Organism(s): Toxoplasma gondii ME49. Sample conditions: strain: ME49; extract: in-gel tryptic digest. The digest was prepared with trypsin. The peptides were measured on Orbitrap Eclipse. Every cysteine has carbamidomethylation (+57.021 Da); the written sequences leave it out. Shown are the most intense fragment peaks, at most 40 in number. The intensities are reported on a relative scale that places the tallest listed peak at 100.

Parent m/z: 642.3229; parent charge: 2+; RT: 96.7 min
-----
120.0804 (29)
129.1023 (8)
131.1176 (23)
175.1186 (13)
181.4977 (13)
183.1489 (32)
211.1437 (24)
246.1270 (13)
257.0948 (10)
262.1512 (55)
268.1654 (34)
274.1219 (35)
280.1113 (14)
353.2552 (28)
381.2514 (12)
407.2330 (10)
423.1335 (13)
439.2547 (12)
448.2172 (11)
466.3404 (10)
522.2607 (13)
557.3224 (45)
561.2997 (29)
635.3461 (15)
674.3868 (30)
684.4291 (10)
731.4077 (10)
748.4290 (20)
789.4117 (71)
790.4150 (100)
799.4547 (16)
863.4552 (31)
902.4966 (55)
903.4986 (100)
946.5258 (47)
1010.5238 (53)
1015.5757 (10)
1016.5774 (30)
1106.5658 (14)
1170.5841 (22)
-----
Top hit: ICFDLLDM(ox)LK - firm
PTMs: oxidation on M8
Chemical formula: C57H94N12O17S2
Monoisotopic mass: 1282.6301 Da
Mass error: +0.9 ppm
Intensity explained: 29%
Backbone bonds with an ion: 6 of 9
Organism: Toxoplasma gondii
Measured neutral mass: 1282.631 Da
Explained peaks:
* 120.0804 = immonium F
* 129.1023 = y1-H2O
* 246.1270 = a2
* 274.1219 = b2
* 407.2330 = y3
* 423.1335 = int. CFD
* 522.2607 = y4
* 635.3461 = y5
* 684.4291 = y6-CH4SO
* 731.4077 = y6-NH3
* 748.4290 = y6
* 799.4547 = y7-CH4SO
* 863.4552 = y7
* 946.5258 = y8-CH4SO
* 1010.5238 = y8